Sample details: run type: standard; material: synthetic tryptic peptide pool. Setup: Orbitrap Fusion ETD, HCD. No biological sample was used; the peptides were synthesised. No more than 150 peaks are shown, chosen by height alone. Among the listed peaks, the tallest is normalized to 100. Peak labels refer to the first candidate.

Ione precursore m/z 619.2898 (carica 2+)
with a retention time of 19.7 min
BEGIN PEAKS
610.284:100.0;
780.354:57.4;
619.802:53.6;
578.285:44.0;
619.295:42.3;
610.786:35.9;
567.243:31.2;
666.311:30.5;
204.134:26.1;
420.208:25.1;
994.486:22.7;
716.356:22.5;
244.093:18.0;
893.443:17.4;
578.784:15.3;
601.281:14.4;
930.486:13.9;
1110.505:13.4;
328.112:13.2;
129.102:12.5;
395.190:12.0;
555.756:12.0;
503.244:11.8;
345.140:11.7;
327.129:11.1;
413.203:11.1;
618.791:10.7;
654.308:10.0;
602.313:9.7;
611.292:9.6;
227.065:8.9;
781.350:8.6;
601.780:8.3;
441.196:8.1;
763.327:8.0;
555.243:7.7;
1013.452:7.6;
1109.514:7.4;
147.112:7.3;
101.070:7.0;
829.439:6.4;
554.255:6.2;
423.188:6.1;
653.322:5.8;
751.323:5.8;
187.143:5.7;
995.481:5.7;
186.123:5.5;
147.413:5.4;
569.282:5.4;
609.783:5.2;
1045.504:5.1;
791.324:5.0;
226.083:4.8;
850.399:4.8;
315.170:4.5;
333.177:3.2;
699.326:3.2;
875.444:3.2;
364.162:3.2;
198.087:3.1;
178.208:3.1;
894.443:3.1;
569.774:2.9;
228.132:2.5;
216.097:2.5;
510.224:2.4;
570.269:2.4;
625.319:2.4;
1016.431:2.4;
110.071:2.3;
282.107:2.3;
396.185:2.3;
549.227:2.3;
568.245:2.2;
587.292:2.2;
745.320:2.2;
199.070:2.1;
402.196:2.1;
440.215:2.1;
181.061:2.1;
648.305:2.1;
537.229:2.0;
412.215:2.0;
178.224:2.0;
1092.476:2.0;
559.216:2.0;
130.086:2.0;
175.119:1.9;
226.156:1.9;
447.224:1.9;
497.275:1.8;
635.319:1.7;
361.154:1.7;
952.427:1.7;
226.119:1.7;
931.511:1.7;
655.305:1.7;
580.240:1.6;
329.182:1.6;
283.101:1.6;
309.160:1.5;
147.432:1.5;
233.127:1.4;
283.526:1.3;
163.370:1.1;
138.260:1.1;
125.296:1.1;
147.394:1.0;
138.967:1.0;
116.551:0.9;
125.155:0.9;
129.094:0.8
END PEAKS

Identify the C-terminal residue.
It is lysine (K).

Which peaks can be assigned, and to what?
147.112 y1, 204.134 y2, 333.177 y3, 420.208 y4, 567.243 y5, 666.311 y6, 780.354 y7, 893.443 y8, 447.224 y8^2, 994.486 y9, 1109.514 y10, 244.093 b2, 345.140 b3, 129.102 y1-H2O, 130.086 y1-NH3, 186.123 y2-H2O, 315.170 y3-H2O, 402.196 y4-H2O, 503.244 y5-CH4SO, 602.313 y6-CH4SO, 648.305 y6-H2O, 716.356 y7-CH4SO, 763.327 y7-NH3, 829.439 y8-CH4SO, 930.486 y9-CH4SO, 1045.504 y10-CH4SO, 1092.476 y10-NH3, 226.083 b2-H2O, 227.065 b2-NH3, 327.129 b3-H2O, 328.112 b3-NH3, 440.215 b4-H2O, 441.196 b4-NH3, 554.255 b5-H2O, 653.322 b6-H2O, 654.308 b6-NH3, 1016.431 b9-H2O, 101.070 a1, 216.097 a2, 587.292 precursor-CH4SO^2, 610.284 precursor-H2O^2, 619.295 precursor^2, 228.132 LN internal, 329.182 TLN internal, 361.154 NVM[Oxidation] internal, 568.245 y5 isotope, 610.786 precursor-H2O^2 isotope, 611.292 precursor-H2O^2 2nd isotope, 619.802 precursor^2 isotope, 655.305 b6-NH3 isotope, 781.350 y7 isotope, 894.443 y8 isotope, 995.481 y9 isotope

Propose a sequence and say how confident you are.
QDTLNVM[Oxidation]SEGK
ID confidence: confident
Alternative assignments: n/a